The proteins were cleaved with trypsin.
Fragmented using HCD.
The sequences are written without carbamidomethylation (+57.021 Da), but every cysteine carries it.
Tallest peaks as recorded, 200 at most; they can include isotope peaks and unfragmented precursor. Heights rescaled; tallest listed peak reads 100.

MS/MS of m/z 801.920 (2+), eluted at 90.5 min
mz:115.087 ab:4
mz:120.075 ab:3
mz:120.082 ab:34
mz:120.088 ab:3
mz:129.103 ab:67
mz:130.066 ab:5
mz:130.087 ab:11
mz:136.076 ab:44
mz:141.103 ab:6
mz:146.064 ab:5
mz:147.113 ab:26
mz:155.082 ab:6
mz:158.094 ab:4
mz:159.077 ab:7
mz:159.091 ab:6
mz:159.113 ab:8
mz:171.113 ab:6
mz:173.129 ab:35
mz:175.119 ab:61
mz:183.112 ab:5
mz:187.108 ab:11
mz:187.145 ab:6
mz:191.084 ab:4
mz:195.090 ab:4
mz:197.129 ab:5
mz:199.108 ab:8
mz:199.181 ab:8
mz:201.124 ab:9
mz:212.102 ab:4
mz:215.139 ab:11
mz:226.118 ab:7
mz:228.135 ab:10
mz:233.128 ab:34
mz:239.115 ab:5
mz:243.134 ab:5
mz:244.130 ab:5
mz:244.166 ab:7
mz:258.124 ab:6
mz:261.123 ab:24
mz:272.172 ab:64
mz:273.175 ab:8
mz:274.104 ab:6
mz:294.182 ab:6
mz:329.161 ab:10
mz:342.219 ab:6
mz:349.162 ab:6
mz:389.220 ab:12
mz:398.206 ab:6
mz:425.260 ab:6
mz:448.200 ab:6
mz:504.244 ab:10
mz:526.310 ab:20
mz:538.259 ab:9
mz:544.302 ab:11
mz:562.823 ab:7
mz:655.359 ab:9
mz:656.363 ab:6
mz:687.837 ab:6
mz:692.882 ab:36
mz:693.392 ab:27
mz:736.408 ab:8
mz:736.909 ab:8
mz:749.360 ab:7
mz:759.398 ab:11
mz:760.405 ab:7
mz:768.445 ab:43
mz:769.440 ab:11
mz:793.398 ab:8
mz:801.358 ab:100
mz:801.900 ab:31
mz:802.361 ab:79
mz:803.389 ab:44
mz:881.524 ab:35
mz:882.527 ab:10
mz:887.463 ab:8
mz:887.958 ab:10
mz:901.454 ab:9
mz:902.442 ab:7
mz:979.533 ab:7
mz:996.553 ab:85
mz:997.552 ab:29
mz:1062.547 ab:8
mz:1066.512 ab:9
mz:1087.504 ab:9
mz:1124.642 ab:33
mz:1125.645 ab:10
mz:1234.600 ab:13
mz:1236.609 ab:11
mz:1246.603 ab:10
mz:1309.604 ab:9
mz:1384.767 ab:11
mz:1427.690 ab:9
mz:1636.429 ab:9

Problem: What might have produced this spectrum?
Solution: MSPYKDILETHLR
How sure: 0.99

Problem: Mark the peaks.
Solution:
* 136.076 = immonium Y
* 158.094 = y1-NH3
* 175.119 = y1
* 191.084 = a2
* 389.220 = internal PYK
* 425.260 = y3
* 504.244 = internal PYKD
* 526.310 = y4
* 562.823 = y9(2+)
* 655.359 = y5
* 656.363 = y5 13C
* 692.882 = y11(2+)
* 736.408 = y12(2+)
* 736.909 = y12(2+) 13C
* 768.445 = y6
* 793.398 = parent-NH3(2+)
* 881.524 = y7
* 882.527 = y7 13C
* 979.533 = y8-NH3
* 996.553 = y8
* 997.552 = y8 13C
* 1124.642 = y9
* 1125.645 = y9 13C
* 1384.767 = y11

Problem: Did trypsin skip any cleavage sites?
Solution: After K5; 1 in total.

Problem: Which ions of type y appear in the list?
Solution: y1, y3, y4, y5, y6, y7, y8, y9, y11 and y12.

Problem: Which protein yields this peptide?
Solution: DNA-dependent protein kinase catalytic subunit (PRKDC, P78527), residues 1408 to 1420.